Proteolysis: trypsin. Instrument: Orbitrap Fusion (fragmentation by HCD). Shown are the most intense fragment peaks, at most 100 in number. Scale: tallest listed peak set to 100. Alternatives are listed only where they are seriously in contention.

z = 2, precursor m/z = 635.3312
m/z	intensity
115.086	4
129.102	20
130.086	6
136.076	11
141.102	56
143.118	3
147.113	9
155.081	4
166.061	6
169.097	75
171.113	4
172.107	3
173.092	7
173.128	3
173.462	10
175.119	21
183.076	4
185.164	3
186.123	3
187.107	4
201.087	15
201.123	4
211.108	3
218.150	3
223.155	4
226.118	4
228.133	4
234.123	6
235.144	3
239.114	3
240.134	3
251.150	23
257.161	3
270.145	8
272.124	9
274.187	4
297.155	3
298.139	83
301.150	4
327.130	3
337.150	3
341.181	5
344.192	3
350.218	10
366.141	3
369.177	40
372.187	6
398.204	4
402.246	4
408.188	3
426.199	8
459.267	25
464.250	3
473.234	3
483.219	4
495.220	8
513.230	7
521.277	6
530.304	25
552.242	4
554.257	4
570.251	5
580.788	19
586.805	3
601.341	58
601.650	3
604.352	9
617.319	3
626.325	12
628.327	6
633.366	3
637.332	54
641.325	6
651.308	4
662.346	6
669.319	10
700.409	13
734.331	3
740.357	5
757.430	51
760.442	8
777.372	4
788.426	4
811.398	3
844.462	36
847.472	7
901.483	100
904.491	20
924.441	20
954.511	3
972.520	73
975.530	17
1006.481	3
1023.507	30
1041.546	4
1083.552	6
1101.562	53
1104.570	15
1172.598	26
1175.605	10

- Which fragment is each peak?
  y11+ (901.483); b3+ (298.139); b2+ (169.097); y12+ (972.520); y7+ (601.341); a2+ (141.102); y13+ (1101.562); y9+ (757.430); b4+ (369.177); y10+ (844.462); y14+ (1172.598); y6+ (530.304); y5+ (459.267); y1+ (175.119); AE internal (201.087); y8+ (700.409); precursor-H2O++ (626.325); b8+ (669.319); AEA internal (272.124); b6-H2O+ (495.220); b5+ (426.199); a3+ (270.145); b6+ (513.230); AE-CO internal (173.092); a8+ (641.325); y13-H2O+ (1083.552); a4+ (341.181); b9+ (740.357); b7+ (570.251); GSGV internal (301.150); b8-H2O+ (651.308); AE-H2O internal (183.076); a5+ (398.204); b7-H2O+ (552.242); y2+ (274.187); GVA internal (228.133); VA internal (171.113); y4+ (402.246); VA-CO internal (143.118); b5-H2O+ (408.188); y12-H2O+ (954.511); b10+ (811.398); y14++ (586.805); y2-NH3+ (257.161)

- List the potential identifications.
  PAEAGSGVAAGGAVR
Probability: 90%
Runners-up: APQEGAAVRDGAK [5%]
The fragments do not clearly separate these candidates.

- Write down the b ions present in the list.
  b2, b3, b4, b5, b6, b7, b8, b9 and b10.

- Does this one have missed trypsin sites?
  Zero.